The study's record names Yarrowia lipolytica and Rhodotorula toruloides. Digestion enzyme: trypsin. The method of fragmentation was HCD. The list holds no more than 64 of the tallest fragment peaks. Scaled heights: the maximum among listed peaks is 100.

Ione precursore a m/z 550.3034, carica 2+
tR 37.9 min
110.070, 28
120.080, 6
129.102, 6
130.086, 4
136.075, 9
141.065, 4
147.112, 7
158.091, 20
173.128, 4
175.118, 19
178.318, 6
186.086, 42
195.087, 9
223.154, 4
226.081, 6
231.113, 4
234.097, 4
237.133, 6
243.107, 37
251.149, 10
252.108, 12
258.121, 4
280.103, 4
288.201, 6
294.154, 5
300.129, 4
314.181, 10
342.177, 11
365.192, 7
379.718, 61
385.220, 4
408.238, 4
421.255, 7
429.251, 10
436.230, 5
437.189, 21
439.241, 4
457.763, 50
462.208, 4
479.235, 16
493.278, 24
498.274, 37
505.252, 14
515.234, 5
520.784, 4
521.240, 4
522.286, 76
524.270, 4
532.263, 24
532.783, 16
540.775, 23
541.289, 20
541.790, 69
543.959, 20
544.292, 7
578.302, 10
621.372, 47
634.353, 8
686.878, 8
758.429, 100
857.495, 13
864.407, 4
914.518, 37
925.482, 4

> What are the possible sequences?
NAGVHVTFVR
Probability: 99%

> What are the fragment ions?
| m/z | ion |
|---|---|
| 110.070 | immonium H |
| 120.080 | immonium F |
| 158.091 | a2+ |
| 175.118 | y1+ |
| 186.086 | b2+ |
| 226.081 | b3-NH3+ |
| 231.113 | b5-H2O++ |
| 237.133 | internal VH |
| 243.107 | b3+ |
| 294.154 | internal GVH |
| 314.181 | a4+ |
| 342.177 | b4+ |
| 365.192 | internal AGVH |
| 379.718 | y6++ |
| 421.255 | y3+ |
| 429.251 | y7++ |
| 457.763 | y8++ |
| 462.208 | b5-NH3+ |
| 479.235 | b5+ |
| 493.278 | y9++ |
| 541.790 | parent-NH3++ |
| 578.302 | b6+ |
| 621.372 | y5+ |
| 758.429 | y6+ |
| 857.495 | y7+ |
| 914.518 | y8+ |
| 925.482 | b9+ |